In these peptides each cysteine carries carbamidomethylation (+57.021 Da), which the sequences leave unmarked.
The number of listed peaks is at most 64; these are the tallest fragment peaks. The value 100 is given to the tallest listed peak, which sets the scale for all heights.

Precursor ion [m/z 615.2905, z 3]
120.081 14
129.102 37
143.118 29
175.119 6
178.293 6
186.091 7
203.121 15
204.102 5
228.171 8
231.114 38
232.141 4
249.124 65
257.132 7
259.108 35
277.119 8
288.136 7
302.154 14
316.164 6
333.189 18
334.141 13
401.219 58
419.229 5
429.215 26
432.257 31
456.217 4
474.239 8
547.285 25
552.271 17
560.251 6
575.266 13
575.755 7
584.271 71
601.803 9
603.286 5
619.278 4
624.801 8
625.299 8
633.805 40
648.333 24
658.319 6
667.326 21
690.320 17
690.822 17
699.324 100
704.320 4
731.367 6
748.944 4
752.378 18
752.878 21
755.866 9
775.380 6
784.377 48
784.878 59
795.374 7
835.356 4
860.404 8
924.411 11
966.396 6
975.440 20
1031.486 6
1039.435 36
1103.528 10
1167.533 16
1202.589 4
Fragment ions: 175.119 is y1, 232.141 is y2, 333.189 is y3, 432.257 is y4, 547.285 is y5, 648.333 is y6, 795.374 is y7, 924.411 is y8, 1039.435 is y9, 1167.533 is y10, 584.271 is y10^2, 633.805 is y11^2, 699.324 is y12^2, 755.866 is y13^2, 784.377 is y14^2, 277.119 is b2, 334.141 is b3, 316.164 is y3-NH3, 731.367 is y7-CH4SO, 975.440 is y9-CH4SO, 1103.528 is y10-CH4SO, 552.271 is y10-CH4SO^2, 575.266 is y10-H2O^2, 575.755 is y10-NH3^2, 601.803 is y11-CH4SO^2, 624.801 is y11-H2O^2, 667.326 is y12-CH4SO^2, 690.320 is y12-H2O^2, 752.378 is y14-CH4SO^2, 775.380 is y14-H2O^2, 259.108 is b2-H2O, 429.215 is b4-H2O, 560.251 is b5-H2O, 1031.486 is b9-H2O, 249.124 is a2, 228.171 is VK internal, 302.154 is GIM internal, 474.239 is MVKD internal, 120.081 is imm F, 625.299 is y11-H2O^2+i, 690.822 is y12-H2O^2+i, 752.878 is y14-CH4SO^2+i, 784.878 is y14^2+i
Proposed sequence: EFGIMVKDEM(ox)TDVTGR [99%]
Mods: oxidation on M10
Chemical formula: C77H126N20O28S2
Theoretical neutral mass: 1842.8492 Da
Intensity explained: 78%
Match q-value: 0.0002
Precursor neutral mass: 1842.850 Da

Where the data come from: The biological source of the sample is Homo sapiens. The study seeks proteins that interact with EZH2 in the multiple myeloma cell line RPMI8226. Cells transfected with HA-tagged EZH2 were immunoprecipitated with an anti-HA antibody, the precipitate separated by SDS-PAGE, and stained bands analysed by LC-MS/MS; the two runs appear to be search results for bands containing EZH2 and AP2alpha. Conditions of this sample: strain: RPMI8226; material: myeloma cell line immunoprecipitate; genotype: transfected with HA-EZH2 plasmid; treatment: anti-HA immunoprecipitation (bait HA-EZH2); extract: anti-HA immunoprecipitate, SDS-PAGE gel band, trypsin digest. Digest: trypsin. Measured on LTQ Orbitrap (HCD).